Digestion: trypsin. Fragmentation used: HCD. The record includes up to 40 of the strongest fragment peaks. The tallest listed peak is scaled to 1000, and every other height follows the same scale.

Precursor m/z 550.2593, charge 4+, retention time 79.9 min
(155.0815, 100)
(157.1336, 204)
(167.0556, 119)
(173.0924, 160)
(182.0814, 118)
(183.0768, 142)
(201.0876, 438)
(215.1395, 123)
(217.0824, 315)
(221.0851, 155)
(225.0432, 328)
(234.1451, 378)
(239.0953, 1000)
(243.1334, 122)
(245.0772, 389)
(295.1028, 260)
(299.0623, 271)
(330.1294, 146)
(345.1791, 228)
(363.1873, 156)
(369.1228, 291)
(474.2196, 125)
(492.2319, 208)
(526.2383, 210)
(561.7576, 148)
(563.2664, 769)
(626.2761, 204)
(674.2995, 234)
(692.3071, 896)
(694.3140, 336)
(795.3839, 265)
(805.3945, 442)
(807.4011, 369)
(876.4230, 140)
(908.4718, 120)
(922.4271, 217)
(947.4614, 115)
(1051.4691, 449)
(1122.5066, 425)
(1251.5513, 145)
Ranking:
- DELQHALDEAEAALEAEESK, probability 99%
PTMs: none; Precursor mass error: +2.7 ppm; Intensity explained: 71%; Bond coverage: 14 of 19; Neutral mass: 2197.008 Da; Residues the ladder does not order: D1-E2, L3-A6, S19-K20
Matched peaks: 692.3071 y6, 563.2664 y5, 1051.4691 b9, 805.3945 y7, 201.0876 int(EA), 1122.5066 b10, 245.0772 b2, 234.1451 y2, 807.4011 b7, 694.3140 b6, 217.0824 a2, 674.2995 y6-H2O, 345.1791 y3-H2O, 922.4271 b8, 526.2383 b9++, 492.2319 y4, 626.2761 b11++, 173.0924 y3-H2O++, 363.1873 y3, 561.7576 b10++, 330.1294 int(EAE), 1251.5513 b11, 183.0768 int(EA-H2O), 876.4230 y8, 474.2196 y4-H2O, 215.1395 int(EL-CO), 243.1334 int(EL), 947.4614 y9